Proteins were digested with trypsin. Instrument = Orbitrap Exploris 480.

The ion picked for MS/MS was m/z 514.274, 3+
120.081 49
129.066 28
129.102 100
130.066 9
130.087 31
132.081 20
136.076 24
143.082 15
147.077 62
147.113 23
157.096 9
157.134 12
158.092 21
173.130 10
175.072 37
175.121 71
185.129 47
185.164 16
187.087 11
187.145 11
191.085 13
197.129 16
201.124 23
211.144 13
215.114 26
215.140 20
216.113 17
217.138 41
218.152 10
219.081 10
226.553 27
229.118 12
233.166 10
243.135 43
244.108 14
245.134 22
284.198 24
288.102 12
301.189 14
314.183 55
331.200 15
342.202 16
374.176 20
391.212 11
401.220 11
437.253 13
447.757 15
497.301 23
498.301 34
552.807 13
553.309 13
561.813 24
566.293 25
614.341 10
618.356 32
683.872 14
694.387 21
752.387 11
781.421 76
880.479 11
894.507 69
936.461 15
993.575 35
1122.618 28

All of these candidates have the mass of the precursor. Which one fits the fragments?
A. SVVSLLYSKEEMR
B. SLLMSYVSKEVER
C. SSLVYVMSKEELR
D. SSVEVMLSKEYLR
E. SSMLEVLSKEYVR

E, SSMLEVLSKEYVR.

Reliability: very high, 99%
Peak identities: 781.42 = y6 | 175.12 = y1 | 894.51 = y7 | 147.08 = a2 | 175.07 = b2 | 993.58 = y8 | 618.36 = y10^2+ | 1122.62 = y9 | 566.29 = y4 | 136.08 = immonium Y | 561.81 = y9^2+ | 694.39 = y5 | 158.09 = y1-NH3 | 374.18 = int MLE | 342.20 = int LEV | 447.76 = y7^2+ | 683.87 = y11^2+ | 437.25 = y3 | 553.31 = y9-H2O^2+ M+1 | 552.81 = y9-H2O^2+ | 288.10 = b3-H2O | 391.21 = y6^2+